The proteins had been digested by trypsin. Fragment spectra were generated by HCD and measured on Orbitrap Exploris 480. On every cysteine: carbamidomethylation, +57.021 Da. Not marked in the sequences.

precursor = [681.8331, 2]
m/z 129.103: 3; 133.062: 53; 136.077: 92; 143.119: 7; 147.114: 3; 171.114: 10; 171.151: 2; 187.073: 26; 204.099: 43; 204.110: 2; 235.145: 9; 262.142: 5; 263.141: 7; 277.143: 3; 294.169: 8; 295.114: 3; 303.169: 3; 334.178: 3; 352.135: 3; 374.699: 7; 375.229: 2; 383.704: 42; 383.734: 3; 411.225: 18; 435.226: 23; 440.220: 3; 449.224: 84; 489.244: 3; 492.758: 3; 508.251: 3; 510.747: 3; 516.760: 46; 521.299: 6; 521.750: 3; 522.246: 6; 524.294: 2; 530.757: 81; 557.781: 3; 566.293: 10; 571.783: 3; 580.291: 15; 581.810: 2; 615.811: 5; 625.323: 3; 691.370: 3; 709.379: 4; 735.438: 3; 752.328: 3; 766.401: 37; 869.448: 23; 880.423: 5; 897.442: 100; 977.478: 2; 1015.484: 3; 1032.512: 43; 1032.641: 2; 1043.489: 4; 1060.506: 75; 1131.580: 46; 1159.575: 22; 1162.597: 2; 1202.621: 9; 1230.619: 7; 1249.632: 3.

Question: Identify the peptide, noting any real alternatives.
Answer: HRLNSTGMYVAN, near certain

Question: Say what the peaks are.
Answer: y1 = 133.062 | immonium Y = 136.077 | VA-CO internal = 143.119 | VA internal = 171.114 | y2-NH3 = 187.073 | y2 = 204.099 | YV-CO internal = 235.145 | YV internal = 263.141 | b2-NH3 = 277.143 | b2 = 294.169 | MY internal = 295.114 | y3 = 303.169 | YVA internal = 334.178 | GMY internal = 352.135 | b7-H2O^2 = 374.699 | b7^2 = 383.704 | b8-H2O^2 = 440.220 | b8^2 = 449.224 | b4 = 521.299 | b9-H2O^2 = 521.750 | b9-NH3^2 = 522.246 | b9^2 = 530.757 | b10-NH3^2 = 571.783 | b10^2 = 580.291 | b11^2 = 615.811 | b6-H2O = 691.370 | b6 = 709.379 | b7 = 766.401 | a8 = 869.448 | b8-NH3 = 880.423 | b8 = 897.442 | a9 = 1032.512 | b9-NH3 = 1043.489 | b9 = 1060.506 | a10 = 1131.580 | b10 = 1159.575 | a11 = 1202.621 | b11 = 1230.619

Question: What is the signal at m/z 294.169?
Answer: You are looking at b2 at m/z 294.169, which corresponds to the first 2 residues (HR), charge 1+.